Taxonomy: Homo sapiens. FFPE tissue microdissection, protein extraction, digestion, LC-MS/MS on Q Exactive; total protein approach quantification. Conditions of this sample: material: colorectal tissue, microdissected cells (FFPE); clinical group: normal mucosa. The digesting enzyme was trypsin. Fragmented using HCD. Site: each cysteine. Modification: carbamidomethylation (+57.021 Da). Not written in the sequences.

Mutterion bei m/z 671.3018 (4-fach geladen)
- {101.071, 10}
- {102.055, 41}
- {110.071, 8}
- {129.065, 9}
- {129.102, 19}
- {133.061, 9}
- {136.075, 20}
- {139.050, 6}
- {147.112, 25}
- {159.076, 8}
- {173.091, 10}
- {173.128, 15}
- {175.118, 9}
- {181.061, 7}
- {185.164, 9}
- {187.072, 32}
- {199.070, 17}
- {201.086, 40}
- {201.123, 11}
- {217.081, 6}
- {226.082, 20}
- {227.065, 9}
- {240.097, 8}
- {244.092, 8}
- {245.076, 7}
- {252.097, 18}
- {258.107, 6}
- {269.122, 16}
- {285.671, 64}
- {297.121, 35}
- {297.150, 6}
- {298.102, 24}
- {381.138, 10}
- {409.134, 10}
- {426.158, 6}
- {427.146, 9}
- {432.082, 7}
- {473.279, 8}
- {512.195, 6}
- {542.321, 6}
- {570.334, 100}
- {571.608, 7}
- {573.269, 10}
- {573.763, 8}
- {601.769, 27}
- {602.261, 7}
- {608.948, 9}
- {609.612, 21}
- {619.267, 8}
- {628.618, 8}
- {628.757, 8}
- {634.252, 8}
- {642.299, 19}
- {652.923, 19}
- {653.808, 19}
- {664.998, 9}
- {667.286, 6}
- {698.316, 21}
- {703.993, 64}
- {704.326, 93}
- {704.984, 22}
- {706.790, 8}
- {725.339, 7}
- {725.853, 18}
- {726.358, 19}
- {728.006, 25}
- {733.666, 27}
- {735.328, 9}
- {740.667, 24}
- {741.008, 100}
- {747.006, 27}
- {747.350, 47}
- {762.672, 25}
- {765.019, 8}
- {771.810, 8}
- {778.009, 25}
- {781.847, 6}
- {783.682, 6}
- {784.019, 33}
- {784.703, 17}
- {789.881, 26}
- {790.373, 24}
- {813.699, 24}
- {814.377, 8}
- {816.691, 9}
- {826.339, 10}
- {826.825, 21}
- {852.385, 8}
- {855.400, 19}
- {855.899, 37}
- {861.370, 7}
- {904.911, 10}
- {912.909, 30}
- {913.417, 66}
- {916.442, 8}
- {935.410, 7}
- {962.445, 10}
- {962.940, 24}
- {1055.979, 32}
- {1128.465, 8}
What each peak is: 570.334: y5, 704.326: y19^3, 913.417: y16^2, 285.671: y5^2, 102.055: a1, 855.899: y15^2, 297.121: b3-H2O, 1055.979: y19^2, 747.006: y20^3, 790.373: y14^2, 813.699: y22^3, 298.102: b3-NH3, 962.940: y17^2, 226.082: b2-H2O, 642.299: y17^3, 726.358: y13^2 isotope, 725.853: y13^2, 101.071: imm. Q, 427.146: b4-NH3, 175.118: y1, 227.065: b2-NH3, 473.279: y4, 244.092: b2, 110.071: imm. H, 426.158: b4-H2O
Peptide candidates:
1) ENAEQGEVDMESHRN[Deamidated]ANAEPAVQR (60%)
2) ENAEQGEVDMESHRNAN[Deamidated]AEPAVQR (30%)
The fragments leave the site open.
Protein: CD99 antigen (CD99, P14209)